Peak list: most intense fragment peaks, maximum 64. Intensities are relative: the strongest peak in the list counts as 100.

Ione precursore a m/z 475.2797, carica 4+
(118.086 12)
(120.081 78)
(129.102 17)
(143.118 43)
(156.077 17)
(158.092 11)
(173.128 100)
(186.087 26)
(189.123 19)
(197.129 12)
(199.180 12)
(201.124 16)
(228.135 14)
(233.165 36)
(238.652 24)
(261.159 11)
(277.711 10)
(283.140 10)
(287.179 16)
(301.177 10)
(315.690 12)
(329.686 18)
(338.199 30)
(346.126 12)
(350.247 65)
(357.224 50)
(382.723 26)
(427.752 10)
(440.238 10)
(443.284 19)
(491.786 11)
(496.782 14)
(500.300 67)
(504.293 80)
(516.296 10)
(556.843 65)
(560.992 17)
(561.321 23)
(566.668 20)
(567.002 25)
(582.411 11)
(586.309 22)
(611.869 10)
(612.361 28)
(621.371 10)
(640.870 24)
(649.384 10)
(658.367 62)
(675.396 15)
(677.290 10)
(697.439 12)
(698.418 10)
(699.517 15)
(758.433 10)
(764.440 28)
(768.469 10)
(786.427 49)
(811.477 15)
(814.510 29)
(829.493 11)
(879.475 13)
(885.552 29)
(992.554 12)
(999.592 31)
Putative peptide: SLRFPGQLNADLRKLAV - secure, 99%
Modifications: none
Chemical formula: C85H144N26O23
Theoretical neutral mass: 1897.0898 Da
Mass error: -0.0 ppm
Intensity explained: 64%
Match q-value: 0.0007
Residues whose order the peaks leave open: S1-L2, L12-L15
Ion assignments:
ion	m/z
y1	118.086
y2	189.123
y6^2	350.247
y7	814.510
y8	885.552
y8^2	443.284
y9	999.592
y9^2	500.300
y10^2	556.843
y12^2	649.384
y15^3	566.668
b2	201.124
b3	357.224
b4	504.293
b5^2	301.177
b6	658.367
b6^2	329.686
b7	786.427
y9-NH3^2	491.786
y11-H2O^2	611.869
y11-NH3^2	612.361
y12-NH3^2	640.870
a2	173.128
a7	758.433
int(GQ-CO)	158.092
int(GQ)	186.087
int(LN)	228.135
int(PGQ)	283.140
F immonium	120.081
y15^3 isotope	567.002

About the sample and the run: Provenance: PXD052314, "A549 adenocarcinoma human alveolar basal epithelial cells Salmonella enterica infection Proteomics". The study covers Escherichia coli and Homo sapiens. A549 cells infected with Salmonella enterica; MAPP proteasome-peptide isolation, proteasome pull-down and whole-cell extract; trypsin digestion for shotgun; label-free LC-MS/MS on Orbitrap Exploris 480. The peptides were analyzed without enzymatic digestion. Setup: Orbitrap Exploris 480, HCD.